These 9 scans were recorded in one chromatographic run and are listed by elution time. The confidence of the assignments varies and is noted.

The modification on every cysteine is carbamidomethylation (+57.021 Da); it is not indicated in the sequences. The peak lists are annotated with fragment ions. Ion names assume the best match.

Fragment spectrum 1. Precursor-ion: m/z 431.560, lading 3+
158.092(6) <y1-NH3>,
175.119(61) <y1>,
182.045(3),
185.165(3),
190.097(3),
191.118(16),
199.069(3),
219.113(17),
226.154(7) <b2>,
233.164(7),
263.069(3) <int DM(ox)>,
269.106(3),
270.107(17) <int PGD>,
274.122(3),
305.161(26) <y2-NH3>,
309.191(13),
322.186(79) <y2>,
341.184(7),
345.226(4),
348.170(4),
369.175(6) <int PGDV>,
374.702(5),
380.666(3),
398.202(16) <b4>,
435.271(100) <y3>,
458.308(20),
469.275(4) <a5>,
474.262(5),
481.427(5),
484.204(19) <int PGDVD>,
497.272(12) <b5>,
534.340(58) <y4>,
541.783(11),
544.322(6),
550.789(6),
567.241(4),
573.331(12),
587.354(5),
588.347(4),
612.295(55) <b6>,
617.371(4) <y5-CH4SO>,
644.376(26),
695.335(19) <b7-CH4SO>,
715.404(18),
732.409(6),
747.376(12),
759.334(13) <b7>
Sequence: KPGDVDM(ox)VIFR [0.99]
Explained intensity: 68%; Stretches of unproven order: K1-P2, G3-D4

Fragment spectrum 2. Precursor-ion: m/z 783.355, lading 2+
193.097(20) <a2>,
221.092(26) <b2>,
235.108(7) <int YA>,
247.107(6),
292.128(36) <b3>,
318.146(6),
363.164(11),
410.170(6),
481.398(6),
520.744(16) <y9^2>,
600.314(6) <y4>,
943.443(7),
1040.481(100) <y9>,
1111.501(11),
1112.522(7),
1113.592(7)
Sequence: GYAYAPGNGDVYYR [0.90]
Explained intensity: 76%; Stretches of unproven order: G1-Y2, Y4-A5, P6-D10, V11-R14

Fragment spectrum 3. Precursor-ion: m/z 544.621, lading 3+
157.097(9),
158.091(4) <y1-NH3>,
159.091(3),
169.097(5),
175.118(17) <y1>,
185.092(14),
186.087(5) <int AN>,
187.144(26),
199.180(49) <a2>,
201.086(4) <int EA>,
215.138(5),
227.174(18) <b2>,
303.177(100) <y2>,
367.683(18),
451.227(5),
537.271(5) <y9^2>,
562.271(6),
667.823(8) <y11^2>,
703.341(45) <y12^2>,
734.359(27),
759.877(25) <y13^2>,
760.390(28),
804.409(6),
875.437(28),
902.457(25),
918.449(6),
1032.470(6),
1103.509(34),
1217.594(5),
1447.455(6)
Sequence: ILANFADRLEADQR [0.90]
Explained intensity: 52%; Stretches of unproven order: N4-F5, A6-D12

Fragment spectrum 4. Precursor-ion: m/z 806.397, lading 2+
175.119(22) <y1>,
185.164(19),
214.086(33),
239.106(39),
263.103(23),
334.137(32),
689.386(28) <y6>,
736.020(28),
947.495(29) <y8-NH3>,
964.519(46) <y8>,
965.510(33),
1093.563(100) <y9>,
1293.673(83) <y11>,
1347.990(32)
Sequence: NGM(ox)SLEQFQTALTR [0.90]
Explained intensity: 56%; Stretches of unproven order: N1-M3, S4-L5, Q7-F8, Q9-T13

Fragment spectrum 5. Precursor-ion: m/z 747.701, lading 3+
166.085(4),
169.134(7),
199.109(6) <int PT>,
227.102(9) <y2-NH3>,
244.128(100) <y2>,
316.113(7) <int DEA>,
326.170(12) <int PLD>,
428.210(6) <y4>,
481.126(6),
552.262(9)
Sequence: EVDEAQPVPVPTPEPLDPSPQ [0.60]; something else [0.40]

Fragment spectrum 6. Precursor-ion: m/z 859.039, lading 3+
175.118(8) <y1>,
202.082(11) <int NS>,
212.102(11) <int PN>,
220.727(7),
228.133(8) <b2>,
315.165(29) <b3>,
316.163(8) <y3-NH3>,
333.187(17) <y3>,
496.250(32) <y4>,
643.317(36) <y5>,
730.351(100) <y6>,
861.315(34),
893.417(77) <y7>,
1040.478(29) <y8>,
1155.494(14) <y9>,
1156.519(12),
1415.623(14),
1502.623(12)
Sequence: LNSMTQPNSTSGSDDFYSFYTGR [0.90]
Explained intensity: 83%; Stretches of unproven order: L1-N2, M4-D14, T21-G22

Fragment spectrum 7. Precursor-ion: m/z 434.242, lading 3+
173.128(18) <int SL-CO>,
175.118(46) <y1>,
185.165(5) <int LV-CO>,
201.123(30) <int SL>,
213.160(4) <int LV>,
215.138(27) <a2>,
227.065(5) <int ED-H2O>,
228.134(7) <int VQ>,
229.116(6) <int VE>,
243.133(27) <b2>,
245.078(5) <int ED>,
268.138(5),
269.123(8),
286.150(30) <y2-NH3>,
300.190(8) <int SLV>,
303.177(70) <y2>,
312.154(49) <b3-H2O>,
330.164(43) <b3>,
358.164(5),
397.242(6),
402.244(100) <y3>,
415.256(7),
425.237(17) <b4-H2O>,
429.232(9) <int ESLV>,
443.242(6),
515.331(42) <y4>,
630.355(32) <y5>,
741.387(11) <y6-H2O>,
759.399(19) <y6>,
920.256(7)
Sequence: LESLVEDLVQR [0.99]
Explained intensity: 93%; Stretches of unproven order: L1-E2, L4-V5

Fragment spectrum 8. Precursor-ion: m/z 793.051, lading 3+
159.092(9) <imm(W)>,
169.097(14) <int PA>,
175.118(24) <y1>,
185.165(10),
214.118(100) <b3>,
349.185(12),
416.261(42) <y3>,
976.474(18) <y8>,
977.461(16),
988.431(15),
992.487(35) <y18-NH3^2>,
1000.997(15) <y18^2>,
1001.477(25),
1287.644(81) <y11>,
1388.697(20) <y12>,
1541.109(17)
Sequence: AAAYPASGYHTPTIGWMADLQR [0.90]
Explained intensity: 79%; Stretches of unproven order: P5-H10, P12-I14, G15-D19, L20-Q21

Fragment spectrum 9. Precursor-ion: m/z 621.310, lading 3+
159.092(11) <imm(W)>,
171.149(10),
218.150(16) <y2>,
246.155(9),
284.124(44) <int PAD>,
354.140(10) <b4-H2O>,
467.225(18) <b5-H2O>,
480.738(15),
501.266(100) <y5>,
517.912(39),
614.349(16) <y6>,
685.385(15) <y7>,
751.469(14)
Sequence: EGANLWFDLMAIPADAK [0.90]
Explained intensity: 73%; Stretches of unproven order: E1-M10, P13-D15, A16-K17

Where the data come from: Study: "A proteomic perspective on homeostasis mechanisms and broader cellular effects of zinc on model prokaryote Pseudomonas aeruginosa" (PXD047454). Source species: Pseudomonas aeruginosa PAO1. Sample conditions: material: cells; medium: M9 minimal medium; time: 16 h (mid-log phase). Proteins were digested with trypsin. Instrument of acquisition: Q Exactive.